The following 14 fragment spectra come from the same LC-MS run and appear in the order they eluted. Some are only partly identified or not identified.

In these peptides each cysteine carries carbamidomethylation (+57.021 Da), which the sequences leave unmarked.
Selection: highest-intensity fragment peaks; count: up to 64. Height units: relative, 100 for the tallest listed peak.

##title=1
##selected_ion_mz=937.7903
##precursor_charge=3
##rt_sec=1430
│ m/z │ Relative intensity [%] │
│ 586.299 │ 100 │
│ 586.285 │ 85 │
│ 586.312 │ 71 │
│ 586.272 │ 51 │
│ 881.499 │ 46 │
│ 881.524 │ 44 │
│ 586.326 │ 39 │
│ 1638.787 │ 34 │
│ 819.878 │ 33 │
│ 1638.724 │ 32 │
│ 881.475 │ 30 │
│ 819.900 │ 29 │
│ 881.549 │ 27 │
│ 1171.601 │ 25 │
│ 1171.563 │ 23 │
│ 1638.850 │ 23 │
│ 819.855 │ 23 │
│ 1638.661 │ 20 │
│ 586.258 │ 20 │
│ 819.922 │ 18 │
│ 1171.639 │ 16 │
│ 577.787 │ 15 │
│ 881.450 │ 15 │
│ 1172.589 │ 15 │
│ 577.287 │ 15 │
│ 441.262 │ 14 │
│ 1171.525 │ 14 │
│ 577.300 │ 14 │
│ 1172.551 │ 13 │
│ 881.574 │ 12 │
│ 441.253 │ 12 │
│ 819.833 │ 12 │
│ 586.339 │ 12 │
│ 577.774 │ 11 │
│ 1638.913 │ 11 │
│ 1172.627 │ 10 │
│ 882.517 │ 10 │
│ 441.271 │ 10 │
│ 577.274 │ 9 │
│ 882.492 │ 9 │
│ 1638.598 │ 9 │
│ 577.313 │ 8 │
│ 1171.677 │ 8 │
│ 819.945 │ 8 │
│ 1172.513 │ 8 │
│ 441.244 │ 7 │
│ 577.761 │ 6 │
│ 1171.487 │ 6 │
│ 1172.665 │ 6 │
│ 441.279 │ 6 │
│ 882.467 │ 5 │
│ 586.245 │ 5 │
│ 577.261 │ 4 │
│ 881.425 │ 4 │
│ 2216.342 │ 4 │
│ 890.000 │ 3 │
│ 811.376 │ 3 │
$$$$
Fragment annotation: none made
Candidate peptides: unassigned

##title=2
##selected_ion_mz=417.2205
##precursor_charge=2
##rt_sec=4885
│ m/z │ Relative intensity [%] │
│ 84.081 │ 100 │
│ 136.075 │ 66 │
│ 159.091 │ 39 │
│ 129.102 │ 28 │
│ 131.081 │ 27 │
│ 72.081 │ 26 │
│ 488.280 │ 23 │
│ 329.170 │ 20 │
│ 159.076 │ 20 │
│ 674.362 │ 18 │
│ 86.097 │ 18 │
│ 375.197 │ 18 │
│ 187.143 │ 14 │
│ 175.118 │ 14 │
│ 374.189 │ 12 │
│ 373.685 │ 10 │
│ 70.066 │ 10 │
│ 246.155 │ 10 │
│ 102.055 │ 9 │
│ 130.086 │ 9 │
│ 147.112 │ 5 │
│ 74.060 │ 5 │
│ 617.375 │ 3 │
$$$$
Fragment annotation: y1 +R 175.12 | y2 +A 246.16 | y3 +E 375.20 | y4 +I 488.28 | y5 +W 674.36 | b2 +SA 159.08 | y5-NH3^2 329.17 | a2 131.08 | imm L/I 86.10 | imm E 102.06 | imm W 159.09
Candidate peptides:
* SAWIEAR as its M+1 isotope 0.99
Calculated mass: 831.4239 Da
Backbone bonds with an ion: 5 of 6

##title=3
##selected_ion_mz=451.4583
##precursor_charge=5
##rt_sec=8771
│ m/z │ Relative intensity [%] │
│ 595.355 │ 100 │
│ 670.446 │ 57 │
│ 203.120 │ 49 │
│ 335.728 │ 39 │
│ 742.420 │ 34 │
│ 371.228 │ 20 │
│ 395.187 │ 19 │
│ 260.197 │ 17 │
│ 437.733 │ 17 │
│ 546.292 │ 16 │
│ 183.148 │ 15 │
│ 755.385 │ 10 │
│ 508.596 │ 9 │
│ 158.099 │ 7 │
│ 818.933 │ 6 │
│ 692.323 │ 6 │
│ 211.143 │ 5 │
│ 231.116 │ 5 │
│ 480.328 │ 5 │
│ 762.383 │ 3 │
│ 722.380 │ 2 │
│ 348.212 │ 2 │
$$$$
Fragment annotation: y2 +IK 260.20 | y13^2 722.38 | b2 +IP 211.14 | b15^2 818.93 | b15^3 546.29 | y3-H2O 371.23 | a2 183.15
Candidate peptides:
* IPNKNIKPFGGHEFGLIEIK as its M+2 isotope 0.60
* something else 0.40

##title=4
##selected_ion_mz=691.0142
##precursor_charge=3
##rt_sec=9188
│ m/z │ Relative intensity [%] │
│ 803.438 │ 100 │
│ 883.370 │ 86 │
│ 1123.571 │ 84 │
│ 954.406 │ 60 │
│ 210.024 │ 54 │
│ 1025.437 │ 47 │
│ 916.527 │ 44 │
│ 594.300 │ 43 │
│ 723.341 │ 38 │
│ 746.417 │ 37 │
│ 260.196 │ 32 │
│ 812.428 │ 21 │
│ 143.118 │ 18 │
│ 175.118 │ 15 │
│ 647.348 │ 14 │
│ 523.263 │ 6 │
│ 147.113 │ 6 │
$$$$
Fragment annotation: y1 +R 175.12 | y4 +NYA 523.26 | y5 +A 594.30 | y6 +E 723.34 | y7 +C 883.37 | y8 +A 954.41 | y9 +A 1025.44 | b5 647.35 | b6 +V 746.42 | b7 +G 803.44 | b8 +L 916.53
Candidate peptides:
* YRVDLVGLQAACEANYAR as its M+2 isotope 0.99
Calculated mass: 2068.0160 Da
Backbone bonds with an ion: 11 of 17

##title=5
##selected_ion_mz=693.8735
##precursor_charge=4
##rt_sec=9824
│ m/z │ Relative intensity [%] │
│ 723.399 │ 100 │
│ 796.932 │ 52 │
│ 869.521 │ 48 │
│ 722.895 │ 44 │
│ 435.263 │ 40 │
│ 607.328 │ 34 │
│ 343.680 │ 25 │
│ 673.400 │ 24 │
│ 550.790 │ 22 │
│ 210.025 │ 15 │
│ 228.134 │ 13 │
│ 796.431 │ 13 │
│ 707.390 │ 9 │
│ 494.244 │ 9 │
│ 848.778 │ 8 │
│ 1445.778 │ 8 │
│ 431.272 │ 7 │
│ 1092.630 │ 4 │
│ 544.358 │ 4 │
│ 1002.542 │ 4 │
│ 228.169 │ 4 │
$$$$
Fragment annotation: y4 431.27 | y5 +I 544.36 | y6 +E 673.40 | y8 +PV 869.52 | y8^2 435.26 | y24^3 848.78 | b2 +VK 228.17
Candidate peptides:
* VKPSEEVAAWGSFKADSIPVEIAGKR as its M+1 isotope 0.60
* something else 0.40

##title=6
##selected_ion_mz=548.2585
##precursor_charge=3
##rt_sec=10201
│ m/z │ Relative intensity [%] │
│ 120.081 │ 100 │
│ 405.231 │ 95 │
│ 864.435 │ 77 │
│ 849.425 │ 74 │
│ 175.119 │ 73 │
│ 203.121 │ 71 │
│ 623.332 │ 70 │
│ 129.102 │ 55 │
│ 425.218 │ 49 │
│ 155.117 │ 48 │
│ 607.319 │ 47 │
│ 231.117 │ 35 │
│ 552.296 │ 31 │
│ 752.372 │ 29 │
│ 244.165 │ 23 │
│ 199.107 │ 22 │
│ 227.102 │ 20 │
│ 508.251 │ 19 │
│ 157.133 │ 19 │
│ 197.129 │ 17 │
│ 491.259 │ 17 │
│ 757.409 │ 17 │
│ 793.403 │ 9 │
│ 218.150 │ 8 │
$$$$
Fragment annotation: y1 +R 175.12 | y3 +MV 405.23 | y3^2 203.12 | y4 +F 552.30 | y5 +A 623.33 | y6 +E 752.37 | y7 +P 849.43 | y7^2 425.22 | internal EP-CO 199.11 | internal EP 227.10 | internal MV 231.12 | imm F 120.08
Candidate peptides:
* TAQESFEPEAFMVR as its M+1 isotope 0.90
Calculated mass: 1640.7505 Da
Backbone bonds with an ion: 6 of 13

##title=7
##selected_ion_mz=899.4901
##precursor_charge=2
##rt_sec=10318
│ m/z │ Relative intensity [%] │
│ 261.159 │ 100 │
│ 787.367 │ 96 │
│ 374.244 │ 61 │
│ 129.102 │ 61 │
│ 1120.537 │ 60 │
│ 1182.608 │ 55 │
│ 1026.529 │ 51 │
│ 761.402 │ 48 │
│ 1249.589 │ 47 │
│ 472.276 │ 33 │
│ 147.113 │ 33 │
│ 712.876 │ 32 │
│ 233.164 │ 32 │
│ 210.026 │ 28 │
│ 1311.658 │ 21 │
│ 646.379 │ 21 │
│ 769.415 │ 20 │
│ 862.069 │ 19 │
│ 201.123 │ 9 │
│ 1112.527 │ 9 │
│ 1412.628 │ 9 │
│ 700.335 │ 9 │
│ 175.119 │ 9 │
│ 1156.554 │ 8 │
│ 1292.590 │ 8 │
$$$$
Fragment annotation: y1 +K 147.11 | y6 646.38 | y7 +N[+0.9840] 761.40 | y9 +HQ 1026.53 | y11 +GV 1182.61 | y12 +E 1311.66 | y13^2 +L 712.88 | y14^2 +L 769.42 | b2 +FL 261.16 | b3 +L 374.24 | y1-H2O 129.10 | a2 233.16
Candidate peptides:
* FLLLEGVHQN[+0.9840]AVDTLK 0.98
Calculated mass: 1796.9673 Da
Precursor error: -0.9 ppm
Backbone bonds with an ion: 8 of 15

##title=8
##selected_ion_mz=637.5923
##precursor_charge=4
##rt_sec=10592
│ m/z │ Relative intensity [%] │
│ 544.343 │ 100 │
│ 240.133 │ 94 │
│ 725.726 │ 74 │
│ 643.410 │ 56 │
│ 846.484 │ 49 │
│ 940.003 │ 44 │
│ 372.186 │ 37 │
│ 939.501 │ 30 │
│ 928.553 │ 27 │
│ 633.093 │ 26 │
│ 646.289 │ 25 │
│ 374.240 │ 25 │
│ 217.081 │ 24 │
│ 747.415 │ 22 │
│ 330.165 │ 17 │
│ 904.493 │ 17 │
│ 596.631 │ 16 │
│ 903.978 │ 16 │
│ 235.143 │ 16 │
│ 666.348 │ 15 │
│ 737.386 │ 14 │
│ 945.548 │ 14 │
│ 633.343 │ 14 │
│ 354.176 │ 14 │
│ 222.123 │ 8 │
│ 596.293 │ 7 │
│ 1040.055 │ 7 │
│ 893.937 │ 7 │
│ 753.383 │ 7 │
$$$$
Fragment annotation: y4 374.24 | y6 +GI 544.34 | y7 +V 643.41 | y10 +GEV 928.55 | y16^2 846.48 | y17^2 +D 903.98 | y18^2 +A 939.50 | y21^3 +PSL 725.73 | b3 +EKN 372.19 | b13^2 753.38 | b2-H2O 240.13 | b3-H2O 354.18 | b16-H2O^2 893.94 | prec-NH3^4 633.09 | prec-NH3^4 iso1 633.34 | y18^2 iso1 940.00
Candidate peptides:
* EKNPSLADDELRHIGEVVGIGAVK as its M+1 isotope 0.50
* EKNPSLADEDLRHIGEVVGIGAVK as its M+1 isotope 0.35
The fragments do not clearly separate these candidates.

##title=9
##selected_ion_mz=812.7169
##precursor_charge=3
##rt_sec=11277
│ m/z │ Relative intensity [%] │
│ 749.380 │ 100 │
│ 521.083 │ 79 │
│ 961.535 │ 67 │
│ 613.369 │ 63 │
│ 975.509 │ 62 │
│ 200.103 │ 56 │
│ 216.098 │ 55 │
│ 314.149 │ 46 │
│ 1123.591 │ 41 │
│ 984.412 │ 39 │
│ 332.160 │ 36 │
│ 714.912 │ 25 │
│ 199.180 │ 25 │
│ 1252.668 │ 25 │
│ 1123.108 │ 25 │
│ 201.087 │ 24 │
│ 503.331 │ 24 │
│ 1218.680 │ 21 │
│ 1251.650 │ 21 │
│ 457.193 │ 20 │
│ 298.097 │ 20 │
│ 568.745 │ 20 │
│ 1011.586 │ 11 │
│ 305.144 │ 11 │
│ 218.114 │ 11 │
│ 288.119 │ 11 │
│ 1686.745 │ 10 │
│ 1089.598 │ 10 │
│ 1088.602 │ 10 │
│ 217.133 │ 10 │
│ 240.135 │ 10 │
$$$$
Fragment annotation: y2 +QA 218.11 | y3 +S 305.14 | y7 749.38 | b2 +CH 298.10 | b9^2 457.19 | b10 +A 984.41 | b16 1686.75 | y2-H2O 200.10 | y2-NH3 201.09 | y3-NH3 288.12 | internal PFS-H2O 314.15 | internal PFS 332.16
Candidate peptides:
* CHSLGTEAGATCVTQLPFSLSQA as its M+1 isotope 0.90
Calculated mass: 2434.1257 Da
Backbone bonds with an ion: 6 of 22

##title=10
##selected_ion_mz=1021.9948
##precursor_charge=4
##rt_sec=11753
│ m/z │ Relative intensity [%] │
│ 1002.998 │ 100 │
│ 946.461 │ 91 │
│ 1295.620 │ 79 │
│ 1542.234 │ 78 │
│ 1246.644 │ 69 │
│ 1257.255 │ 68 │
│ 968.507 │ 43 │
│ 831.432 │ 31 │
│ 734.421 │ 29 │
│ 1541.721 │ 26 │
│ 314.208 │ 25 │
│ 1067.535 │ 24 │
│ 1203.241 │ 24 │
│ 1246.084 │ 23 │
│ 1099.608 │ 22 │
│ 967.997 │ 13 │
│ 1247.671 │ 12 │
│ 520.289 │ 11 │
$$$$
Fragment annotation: y4 520.29 | y6 +IT 734.42 | y14^2 831.43 | y16^2 +DD 946.46 | y17^2 +I 1003.00 | y21^2 1246.08 | y26^2 1541.72 | y32^3 1257.26 | b3 +SLL 314.21 | y26^2 iso1 1542.23
Candidate peptides:
* SLLYCAVGHPLFYADDQQIDDERLNSQEAITPTFR as its M+2 isotope 0.60
* something else 0.40

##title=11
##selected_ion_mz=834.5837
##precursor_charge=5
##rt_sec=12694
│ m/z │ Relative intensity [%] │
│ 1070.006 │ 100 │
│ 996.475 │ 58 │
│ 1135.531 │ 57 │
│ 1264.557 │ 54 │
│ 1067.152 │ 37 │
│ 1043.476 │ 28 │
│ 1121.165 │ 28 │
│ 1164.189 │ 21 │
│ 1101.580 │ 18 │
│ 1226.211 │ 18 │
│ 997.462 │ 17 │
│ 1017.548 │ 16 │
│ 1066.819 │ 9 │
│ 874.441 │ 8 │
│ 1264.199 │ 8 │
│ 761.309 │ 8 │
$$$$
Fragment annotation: y14^2 874.44 | y16^2 +DE 996.48 | y17^2 +F 1070.01 | y18^2 +M 1135.53 | y26^3 1066.82 | y27^3 +Y 1121.17 | b30^3 1226.21 | b31^3 +D 1264.56 | y26^3 iso1 1067.15
Candidate peptides:
* IYVDGEQYAWRDGEDVMFDETYVHWVKNETDVTR as its M+3 isotope 0.60
* something else 0.40

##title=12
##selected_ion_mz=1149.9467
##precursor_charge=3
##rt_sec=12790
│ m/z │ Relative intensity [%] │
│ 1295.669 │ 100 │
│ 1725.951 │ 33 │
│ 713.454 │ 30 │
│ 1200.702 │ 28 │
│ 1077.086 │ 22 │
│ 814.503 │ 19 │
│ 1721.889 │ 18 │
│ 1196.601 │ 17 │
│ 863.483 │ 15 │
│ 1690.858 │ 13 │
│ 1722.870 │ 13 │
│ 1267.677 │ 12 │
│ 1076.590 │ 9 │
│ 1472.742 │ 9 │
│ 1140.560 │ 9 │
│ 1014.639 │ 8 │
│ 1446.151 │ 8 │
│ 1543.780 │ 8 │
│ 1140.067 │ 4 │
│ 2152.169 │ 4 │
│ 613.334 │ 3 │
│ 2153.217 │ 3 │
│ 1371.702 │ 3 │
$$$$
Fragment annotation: y7 713.45 | y8 +T 814.50 | y10 +SI 1014.64 | y11 +W 1200.70 | y17 1725.95 | y17^2 863.48 | y21 2152.17 | y21^2 1076.59 | b5 613.33 | b11 1196.60 | b12 +V 1295.67 | b16 1721.89 | a12 1267.68 | y21^2 iso1 1077.09
Candidate peptides:
* LREVDGNNNLAVPESLPTGNGVWSITPGISLVK as its M+1 isotope 0.90
Calculated mass: 3445.8205 Da
Backbone bonds with an ion: 8 of 32

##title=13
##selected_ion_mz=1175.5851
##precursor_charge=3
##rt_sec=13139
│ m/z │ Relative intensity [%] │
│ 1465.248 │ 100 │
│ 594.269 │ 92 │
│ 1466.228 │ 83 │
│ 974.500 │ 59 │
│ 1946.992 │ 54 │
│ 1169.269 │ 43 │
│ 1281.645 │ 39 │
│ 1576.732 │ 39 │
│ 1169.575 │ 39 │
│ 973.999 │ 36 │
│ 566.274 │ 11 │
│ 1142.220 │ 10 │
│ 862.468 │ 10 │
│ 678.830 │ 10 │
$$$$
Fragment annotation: y7 862.47 | y16 1946.99 | y16^2 974.00 | y26^2 1465.25 | b5 594.27 | b15 1576.73 | b13-H2O^2 678.83 | a5 566.27 | y16^2 iso1 974.50
Candidate peptides:
* VPMEHPLGTPESVMAPVEQNFEQIRPFLSDK as its M+2 isotope 0.60
* something else 0.40

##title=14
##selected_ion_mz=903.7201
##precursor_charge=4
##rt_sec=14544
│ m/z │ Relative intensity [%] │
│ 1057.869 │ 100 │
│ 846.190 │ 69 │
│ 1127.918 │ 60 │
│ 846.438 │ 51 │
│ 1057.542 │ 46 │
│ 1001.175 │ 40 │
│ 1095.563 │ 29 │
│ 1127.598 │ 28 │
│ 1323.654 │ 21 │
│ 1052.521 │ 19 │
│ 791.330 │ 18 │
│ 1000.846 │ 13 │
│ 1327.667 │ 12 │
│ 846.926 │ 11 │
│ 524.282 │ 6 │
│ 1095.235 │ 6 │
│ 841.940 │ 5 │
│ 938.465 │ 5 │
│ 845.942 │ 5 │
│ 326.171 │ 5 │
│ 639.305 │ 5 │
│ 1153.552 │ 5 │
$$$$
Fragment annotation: y4 524.28 | y5 +D 639.31 | y8 +ADL 938.47 | y9 +N 1052.52 | y10 +T 1153.55 | y12 +GL 1323.65 | y26^3 1000.85 | y28^3 +GL 1057.54 | y29^3 +L 1095.24 | y30^3 +P 1127.60 | y30^4 845.94 | b3 +LDP 326.17 | b24-NH3^2 1327.67 | y30^4 iso1 846.19 | y30^4 iso2 846.44 | y26^3 iso1 1001.18 | y28^3 iso1 1057.87 | y29^3 iso1 1095.56
Candidate peptides:
* LDPLGLWQRPAPVDLSINHYGLTNADLDTTFR as its M+3 isotope 0.85
* something else 0.15
Calculated mass: 3607.8423 Da
Backbone bonds with an ion: 10 of 31

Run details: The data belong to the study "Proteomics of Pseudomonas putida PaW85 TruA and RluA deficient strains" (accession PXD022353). The sample was obtained from Pseudomonas putida KT2440. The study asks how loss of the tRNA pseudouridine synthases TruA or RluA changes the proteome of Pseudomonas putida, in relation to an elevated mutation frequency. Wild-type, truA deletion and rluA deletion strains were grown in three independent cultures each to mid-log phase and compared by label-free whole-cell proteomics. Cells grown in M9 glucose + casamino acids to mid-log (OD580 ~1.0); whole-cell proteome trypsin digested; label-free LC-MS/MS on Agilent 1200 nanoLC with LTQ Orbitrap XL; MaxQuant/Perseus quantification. The protease used was trypsin. The spectra were recorded on LTQ Orbitrap XL.